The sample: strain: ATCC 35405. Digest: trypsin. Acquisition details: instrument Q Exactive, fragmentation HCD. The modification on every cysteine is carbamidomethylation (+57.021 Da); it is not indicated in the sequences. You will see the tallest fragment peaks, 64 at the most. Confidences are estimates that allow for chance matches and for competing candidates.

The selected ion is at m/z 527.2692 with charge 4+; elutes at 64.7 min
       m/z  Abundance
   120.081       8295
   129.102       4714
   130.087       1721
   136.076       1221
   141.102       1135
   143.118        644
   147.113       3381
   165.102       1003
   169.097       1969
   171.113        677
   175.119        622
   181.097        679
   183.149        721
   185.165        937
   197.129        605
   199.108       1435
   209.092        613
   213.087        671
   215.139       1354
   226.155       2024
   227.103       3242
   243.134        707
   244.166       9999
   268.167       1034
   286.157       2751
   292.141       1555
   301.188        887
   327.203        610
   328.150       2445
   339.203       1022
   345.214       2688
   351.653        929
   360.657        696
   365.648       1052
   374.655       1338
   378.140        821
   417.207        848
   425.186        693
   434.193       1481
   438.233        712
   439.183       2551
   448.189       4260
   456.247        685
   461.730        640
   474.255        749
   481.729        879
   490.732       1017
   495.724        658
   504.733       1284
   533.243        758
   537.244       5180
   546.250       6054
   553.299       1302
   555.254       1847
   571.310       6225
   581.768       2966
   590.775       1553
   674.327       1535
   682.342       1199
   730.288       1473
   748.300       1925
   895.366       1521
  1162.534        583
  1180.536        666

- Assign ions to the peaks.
  147.113 → y1 +K
244.166 → y2 +P
345.214 → y3 +T
474.255 → y4 +E
571.310 → y5 +P
286.157 → y5^2
748.300 → b6
374.655 → b6^2
895.366 → b7 +F
448.189 → b7^2
504.733 → b8^2 +I
555.254 → b9^2 +T
1180.536 → b10 +A
590.775 → b10^2
129.102 → y1-H2O
130.087 → y1-NH3
226.155 → y2-H2O
327.203 → y3-H2O
456.247 → y4-H2O
553.299 → y5-H2O
682.342 → y6-H2O
378.140 → b3-H2O
730.288 → b6-H2O
365.648 → b6-H2O^2
439.183 → b7-H2O^2
495.724 → b8-H2O^2
546.250 → b9-H2O^2
1162.534 → b10-H2O
581.768 → b10-H2O^2
171.113 → int. TP-CO
181.097 → int. TP-H2O
197.129 → int. IT-H2O
199.108 → int. TP
209.092 → int. EP-H2O
215.139 → int. IT
227.103 → int. EP
243.134 → int. LE
328.150 → int. PET
120.081 → imm. F

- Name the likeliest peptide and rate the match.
  - EEHQSHFITAILEPETPK: 99%

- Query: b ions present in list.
  b6, b7, b8, b9 and b10.

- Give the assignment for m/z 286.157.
  The peak at m/z 286.157 comes from y5^2, that is, the last 5 residues (PETPK), charge 2+.